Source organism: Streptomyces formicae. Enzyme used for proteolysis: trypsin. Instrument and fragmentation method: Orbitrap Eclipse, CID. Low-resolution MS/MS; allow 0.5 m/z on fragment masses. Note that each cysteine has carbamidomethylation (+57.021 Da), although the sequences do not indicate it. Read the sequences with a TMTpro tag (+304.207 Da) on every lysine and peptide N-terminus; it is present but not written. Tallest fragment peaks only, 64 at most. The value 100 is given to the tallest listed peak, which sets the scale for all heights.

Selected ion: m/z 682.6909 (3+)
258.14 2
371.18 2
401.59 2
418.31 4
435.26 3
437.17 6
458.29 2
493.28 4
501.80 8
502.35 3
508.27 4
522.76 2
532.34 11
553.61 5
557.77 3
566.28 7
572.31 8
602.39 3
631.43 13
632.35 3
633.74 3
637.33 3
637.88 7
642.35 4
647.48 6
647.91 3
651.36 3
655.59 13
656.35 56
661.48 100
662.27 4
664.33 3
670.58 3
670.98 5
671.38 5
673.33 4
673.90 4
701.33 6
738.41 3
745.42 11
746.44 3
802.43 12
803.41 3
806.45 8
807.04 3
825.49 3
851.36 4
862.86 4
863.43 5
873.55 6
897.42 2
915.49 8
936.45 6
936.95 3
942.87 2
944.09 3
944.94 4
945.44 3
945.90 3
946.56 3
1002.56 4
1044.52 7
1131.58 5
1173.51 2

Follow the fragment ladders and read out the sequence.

Neutral mass 2045.051 Da (precursor m/z 682.6909, 3+).

Series: y; read from: C-terminus; start: water plus a proton (19.018):
y? 435.26: +416.24 = a gap that this step does not resolve
y? 572.31: +137.05 = H
y? 701.33: +129.02 = E
y? 802.43: +101.10 = T
y? 915.49: +113.06 = L/I
y? 1044.52: +129.03 = E
y? 1173.51: +128.99 = E
Subtract the last y ion from the whole peptide (MH+): 872.55 = a gap that this step does not resolve

b-ion series, N-terminus onward, starting at 1.007 (a proton):
b1 418.31: +417.30 = L/I with the terminal +304.21
b2 532.34: +114.03 = N
b3 631.43: +99.09 = V
b4 745.42: +113.99 = N
b5 873.55: +128.13 = Q
b6 1002.56: +129.01 = E
b7 1131.58: +129.02 = E

Putting the steps together: LNVNQEELTEH(416.24 Da). This is not a full sequence. Any L could be I.

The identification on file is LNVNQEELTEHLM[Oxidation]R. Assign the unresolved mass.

The gap of 416.24 is LM[Oxidation]R, calculated 416.221.
Calculated mass 2045.054 Da; observed 2045.051 Da.

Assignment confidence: 99%
Identified fragments:
418.31	b1
435.26	y3
458.29	y7²⁺
501.80	b6²⁺
522.76	y8²⁺
532.34	b2
566.28	b7²⁺
572.31	y4
631.43	b3
632.35	b3 M+1
651.36	y10²⁺
701.33	y5
745.42	b4
746.44	b4 M+1
802.43	y6
803.41	y6 M+1
873.55	b5
915.49	y7
936.45	b13²⁺
1002.56	b6
1044.52	y8
1131.58	b7
1173.51	y9